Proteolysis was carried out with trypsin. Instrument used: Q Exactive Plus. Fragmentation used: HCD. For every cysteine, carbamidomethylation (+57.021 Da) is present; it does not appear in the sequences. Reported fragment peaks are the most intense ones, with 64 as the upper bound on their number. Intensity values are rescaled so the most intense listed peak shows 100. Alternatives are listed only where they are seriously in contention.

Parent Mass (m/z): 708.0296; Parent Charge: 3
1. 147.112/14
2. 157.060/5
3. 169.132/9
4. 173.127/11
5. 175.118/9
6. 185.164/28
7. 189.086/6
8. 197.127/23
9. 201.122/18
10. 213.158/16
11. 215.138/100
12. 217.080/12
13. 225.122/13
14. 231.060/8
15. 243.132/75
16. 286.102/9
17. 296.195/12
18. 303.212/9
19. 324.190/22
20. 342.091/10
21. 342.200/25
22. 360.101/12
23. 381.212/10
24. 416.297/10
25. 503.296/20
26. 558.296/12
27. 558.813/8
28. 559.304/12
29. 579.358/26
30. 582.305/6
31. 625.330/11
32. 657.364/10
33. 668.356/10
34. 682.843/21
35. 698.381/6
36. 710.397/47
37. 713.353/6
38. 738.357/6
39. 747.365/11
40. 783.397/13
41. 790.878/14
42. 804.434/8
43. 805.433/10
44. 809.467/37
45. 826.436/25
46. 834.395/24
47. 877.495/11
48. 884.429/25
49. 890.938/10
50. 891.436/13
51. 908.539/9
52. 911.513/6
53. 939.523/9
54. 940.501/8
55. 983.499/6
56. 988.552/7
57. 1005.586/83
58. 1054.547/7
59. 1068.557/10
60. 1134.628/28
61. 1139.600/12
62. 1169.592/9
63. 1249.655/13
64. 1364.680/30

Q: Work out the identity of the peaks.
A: y1 +K at 147.112; y2 +R at 303.212; y3 +L at 416.297; y4 +Y at 579.358; y5 +M at 710.397; y6 +V at 809.467; y7 +V at 908.539; y8 +P at 1005.586; y8^2 at 503.296; y9 +E at 1134.628; y10 +D at 1249.655; y10^2 at 625.330; y11 +N(+0.98) at 1364.680; y11^2 at 682.843; y12^2 +E at 747.365; y13^2 +S at 790.878; y14^2 +S at 834.395; y15^2 +L at 890.938; b2 +EI at 243.132; b3 +V at 342.200; y8-NH3 at 988.552; y9-H2O^2 at 558.813; y9-NH3^2 at 559.304; y12-H2O^2 at 738.357; b2-H2O at 225.122; b3-H2O at 324.190; a2 at 215.138; internal PV-CO at 169.132; internal LS-CO at 173.127; internal IV-CO at 185.164; internal SE-CO at 189.086; internal PV at 197.127; internal LS at 201.122; internal IV at 213.158; internal SE at 217.080; internal N(+0.98)D at 231.060; internal PVV at 296.195; internal EN(+0.98)D-H2O at 342.091; internal EN(+0.98)D at 360.101; y15^2+i at 891.436

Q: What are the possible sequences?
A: EIVLSSEN(+0.98)DEPVVMYLRK (0.99)